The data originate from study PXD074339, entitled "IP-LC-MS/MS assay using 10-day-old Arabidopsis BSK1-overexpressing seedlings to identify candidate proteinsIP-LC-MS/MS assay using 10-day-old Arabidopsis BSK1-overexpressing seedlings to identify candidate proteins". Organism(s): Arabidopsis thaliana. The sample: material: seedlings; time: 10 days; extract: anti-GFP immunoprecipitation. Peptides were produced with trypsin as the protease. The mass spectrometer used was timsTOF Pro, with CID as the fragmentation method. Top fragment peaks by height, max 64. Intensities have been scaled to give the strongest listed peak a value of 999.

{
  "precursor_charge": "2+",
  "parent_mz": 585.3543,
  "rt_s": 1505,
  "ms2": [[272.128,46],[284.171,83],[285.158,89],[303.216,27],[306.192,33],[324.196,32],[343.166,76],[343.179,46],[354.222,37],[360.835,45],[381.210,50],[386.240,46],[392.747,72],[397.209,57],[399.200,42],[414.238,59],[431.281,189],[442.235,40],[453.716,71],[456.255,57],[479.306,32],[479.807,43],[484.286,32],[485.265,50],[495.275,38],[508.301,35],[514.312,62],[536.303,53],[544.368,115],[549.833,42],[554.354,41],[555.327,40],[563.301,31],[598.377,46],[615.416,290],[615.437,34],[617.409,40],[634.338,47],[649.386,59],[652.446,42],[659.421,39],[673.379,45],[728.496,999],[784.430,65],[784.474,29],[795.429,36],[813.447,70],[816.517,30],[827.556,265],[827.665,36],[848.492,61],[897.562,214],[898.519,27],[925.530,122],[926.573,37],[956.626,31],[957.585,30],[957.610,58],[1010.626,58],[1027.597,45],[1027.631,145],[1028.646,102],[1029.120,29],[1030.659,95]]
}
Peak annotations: 303.216 = y2, 343.166 = b4, 414.238 = y3-NH3, 431.281 = y3, 442.235 = b5, 514.312 = y9++, 544.368 = y4, 549.833 = y10++, 555.327 = b6, 598.377 = y5-NH3, 728.496 = y6, 827.556 = y7, 1010.626 = y9-NH3, 1027.631 = y9
Suggested sequence: AAAEVLALQKR (confident, 99%)
Chemical formula: C51H92N16O15 | Calculated monoisotopic mass: 1168.6928 Da | Mass error: +1.1 ppm | Explained intensity: 43% | Backbone bonds with an ion: 8 of 10 | Neutral mass: 1168.694 Da | Order not fixed by the main ion series: A3-E4, K10-R11